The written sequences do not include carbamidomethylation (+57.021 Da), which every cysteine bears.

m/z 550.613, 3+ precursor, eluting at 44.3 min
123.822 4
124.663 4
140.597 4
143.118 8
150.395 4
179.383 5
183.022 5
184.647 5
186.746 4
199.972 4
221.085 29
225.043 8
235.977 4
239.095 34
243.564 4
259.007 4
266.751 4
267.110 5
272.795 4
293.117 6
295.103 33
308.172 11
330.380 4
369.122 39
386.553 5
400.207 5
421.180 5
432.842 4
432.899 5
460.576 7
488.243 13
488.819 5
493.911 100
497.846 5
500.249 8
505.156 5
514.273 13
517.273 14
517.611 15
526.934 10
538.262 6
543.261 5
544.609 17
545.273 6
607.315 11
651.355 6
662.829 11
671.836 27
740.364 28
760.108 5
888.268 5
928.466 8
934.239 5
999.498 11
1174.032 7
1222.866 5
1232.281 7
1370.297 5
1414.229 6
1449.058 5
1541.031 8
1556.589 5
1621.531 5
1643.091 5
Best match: AVHETIAEGK[Succinyl]HTTR
ID confidence: 0.99
Mods: succinylation on K10; Intensity explained: 41%; Bonds covered: 8 of 13; From protein: Isocitrate dehydrogenase [NAD] subunit 1, mitochondrial (IDH1, P28834); Protein positions: 325-338; Taxon: Saccharomyces cerevisiae; Precursor neutral mass: 1648.817 Da
Assignments: y12^3+ at 493.911; y12^2+ at 740.364; y11^2+ at 671.836; parent-H2O^3+ at 544.609; y4 at 514.273; y10^2+ at 607.315; y8 at 999.498; b3 at 308.172; y11-H2O^2+ at 662.829; y13^3+ at 526.934; a2 at 143.118; y8^2+ at 500.249; b5 at 538.262; b6 at 651.355; y6^2+ at 400.207

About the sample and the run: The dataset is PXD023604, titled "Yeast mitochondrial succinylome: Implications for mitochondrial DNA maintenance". organism=Saccharomyces cerevisiae. Sample conditions: material: mitochondria (mitoplasts); genotype: wild type; extract: anti-succinyllysine enrichment. Proteins were proteolysed with trypsin. Instrument: LTQ Orbitrap Elite; fragmentation: HCD.